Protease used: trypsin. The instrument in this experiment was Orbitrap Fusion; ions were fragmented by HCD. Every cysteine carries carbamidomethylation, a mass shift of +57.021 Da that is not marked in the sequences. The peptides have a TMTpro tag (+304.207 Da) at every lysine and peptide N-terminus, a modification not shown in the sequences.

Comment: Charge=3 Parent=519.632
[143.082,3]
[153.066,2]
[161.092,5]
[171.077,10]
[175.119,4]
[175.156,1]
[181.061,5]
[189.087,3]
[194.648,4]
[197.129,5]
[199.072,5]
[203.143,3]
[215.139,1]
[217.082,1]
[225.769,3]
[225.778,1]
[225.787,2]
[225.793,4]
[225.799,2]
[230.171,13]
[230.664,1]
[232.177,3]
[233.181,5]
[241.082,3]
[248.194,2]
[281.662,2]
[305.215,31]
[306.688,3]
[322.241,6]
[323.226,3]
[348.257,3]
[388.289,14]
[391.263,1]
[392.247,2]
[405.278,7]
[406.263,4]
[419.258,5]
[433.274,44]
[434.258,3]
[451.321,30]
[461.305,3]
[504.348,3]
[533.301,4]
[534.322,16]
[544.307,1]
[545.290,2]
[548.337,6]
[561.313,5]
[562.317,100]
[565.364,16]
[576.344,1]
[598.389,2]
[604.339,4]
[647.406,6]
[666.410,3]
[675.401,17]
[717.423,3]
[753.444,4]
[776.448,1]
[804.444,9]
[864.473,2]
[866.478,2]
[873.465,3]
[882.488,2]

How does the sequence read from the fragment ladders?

Precursor record: m/z 519.632 | charge 3+ | neutral mass 1555.874 Da.

y-ion series, C-terminus onward, starting at 19.018 (water plus a proton):
y1 451.321: +432.303 = K(+304.21)
y2 565.364: +114.043 = N
y3 666.410: +101.046 = T
y4 753.444: +87.034 = S
y5 882.488: +129.044 = E
Difference between MH+ and the last y ion: 674.39 = residues not identified by this step

The b series is read from the N-terminus and starts from a proton (1.007):
b1 433.274: +432.267 = Q with the terminal +304.21
b2 562.317: +129.043 = E
b3 675.401: +113.084 = L/I
b4 804.444: +129.043 = E

Peptide: QEIESTNK | calculated mass: 1555.870 Da. Telling L from I takes more than these masses.

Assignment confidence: almost certain
Fragment ions: internal ST-CO = 161.092; internal ST-H2O = 171.077; internal ST = 189.087; internal ES-H2O = 199.072; internal ES = 217.082; cleaved tag = 305.215; a1 = 405.278; b1 = 433.274; y1 = 451.321; a2 = 534.322; b2-H2O = 544.307; b2-NH3 = 545.290; y2-NH3 = 548.337; b2 = 562.317; y2 = 565.364; a3 = 647.406; y3 = 666.410; b3 = 675.401; y4 = 753.444; a4 = 776.448; b4 = 804.444; y5-H2O = 864.473; b5-H2O = 873.465; y5 = 882.488